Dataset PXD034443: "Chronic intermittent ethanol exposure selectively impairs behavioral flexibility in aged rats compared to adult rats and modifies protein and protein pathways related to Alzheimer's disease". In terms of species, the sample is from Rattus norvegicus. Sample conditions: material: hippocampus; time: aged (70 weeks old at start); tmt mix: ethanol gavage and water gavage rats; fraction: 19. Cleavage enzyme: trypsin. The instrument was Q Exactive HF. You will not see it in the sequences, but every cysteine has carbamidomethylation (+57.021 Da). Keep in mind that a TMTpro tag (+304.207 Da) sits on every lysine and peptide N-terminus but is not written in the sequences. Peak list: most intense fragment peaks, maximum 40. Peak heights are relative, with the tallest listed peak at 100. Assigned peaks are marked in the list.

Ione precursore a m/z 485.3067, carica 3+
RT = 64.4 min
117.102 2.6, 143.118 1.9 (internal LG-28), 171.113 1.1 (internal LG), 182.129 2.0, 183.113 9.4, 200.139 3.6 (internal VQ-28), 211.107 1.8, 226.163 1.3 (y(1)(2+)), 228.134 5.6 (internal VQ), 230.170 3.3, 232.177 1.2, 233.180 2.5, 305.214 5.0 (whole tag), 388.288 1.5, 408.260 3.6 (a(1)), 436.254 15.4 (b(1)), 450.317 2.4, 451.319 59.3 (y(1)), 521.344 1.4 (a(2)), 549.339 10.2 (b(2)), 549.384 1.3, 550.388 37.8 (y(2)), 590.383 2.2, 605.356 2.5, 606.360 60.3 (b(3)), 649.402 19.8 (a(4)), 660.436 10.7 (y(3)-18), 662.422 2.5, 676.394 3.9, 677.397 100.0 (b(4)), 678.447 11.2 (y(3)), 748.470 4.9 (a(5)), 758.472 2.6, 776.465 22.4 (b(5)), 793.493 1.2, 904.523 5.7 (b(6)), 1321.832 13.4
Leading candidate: MLGAVQVK (0.99)
Mods: only the fixed ones
Chemical formula: C53[13C]14H118N12[15N]4O16S
Monoisotopic mass: 1452.8984 Da
Error: -0.1 ppm
Protein: Syntaxin-binding protein 6 (Stxbp6, A0A8I6AIW8)